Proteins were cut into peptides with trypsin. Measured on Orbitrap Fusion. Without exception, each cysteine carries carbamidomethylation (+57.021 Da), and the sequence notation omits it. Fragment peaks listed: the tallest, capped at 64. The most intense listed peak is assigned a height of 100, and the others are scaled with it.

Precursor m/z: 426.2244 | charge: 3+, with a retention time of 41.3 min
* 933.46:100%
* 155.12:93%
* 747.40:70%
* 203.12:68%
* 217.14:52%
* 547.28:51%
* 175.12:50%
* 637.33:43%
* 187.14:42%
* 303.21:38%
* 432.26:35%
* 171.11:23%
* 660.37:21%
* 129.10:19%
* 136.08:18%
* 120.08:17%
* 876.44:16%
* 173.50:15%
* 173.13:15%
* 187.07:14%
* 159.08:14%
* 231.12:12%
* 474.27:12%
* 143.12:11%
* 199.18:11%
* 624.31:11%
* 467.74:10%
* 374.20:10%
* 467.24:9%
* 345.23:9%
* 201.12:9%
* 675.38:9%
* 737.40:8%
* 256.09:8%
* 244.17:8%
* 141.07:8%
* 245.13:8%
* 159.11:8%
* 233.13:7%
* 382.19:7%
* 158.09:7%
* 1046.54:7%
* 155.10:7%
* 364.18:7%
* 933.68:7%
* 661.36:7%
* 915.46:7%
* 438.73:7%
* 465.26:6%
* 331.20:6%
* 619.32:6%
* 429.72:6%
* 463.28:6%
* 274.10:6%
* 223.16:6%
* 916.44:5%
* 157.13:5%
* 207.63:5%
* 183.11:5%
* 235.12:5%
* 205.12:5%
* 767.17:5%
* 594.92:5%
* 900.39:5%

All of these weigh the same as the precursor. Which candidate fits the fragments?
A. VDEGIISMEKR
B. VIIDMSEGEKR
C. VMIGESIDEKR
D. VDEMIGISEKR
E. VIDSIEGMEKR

C - VMIGESIDEKR.

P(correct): 0.99
Fragment assignments: 175.12 is y(1), 303.21 is y(2), 432.26 is y(3), 547.28 is y(4), 660.37 is y(5), 747.40 is y(6), 374.20 is y(6)^2, 876.44 is y(7), 438.73 is y(7)^2, 933.46 is y(8), 467.24 is y(8)^2, 1046.54 is y(9), 231.12 is b(2), 158.09 is y(1)-NH3, 207.63 is y(3)-H2O^2, 429.72 is y(7)-H2O^2, 915.46 is y(8)-H2O, 916.44 is y(8)-NH3, 203.12 is a(2), 143.12 is internal IG-CO, 159.08 is internal GE-CO, 171.11 is internal IG, 173.13 is internal SI-CO, 183.11 is internal SI-H2O, 187.07 is internal GE, 201.12 is internal SI, 217.14 is internal MI-CO, 245.13 is internal MI, 256.09 is internal GES-H2O, 274.10 is internal GES, 467.74 is y(8)^2 13C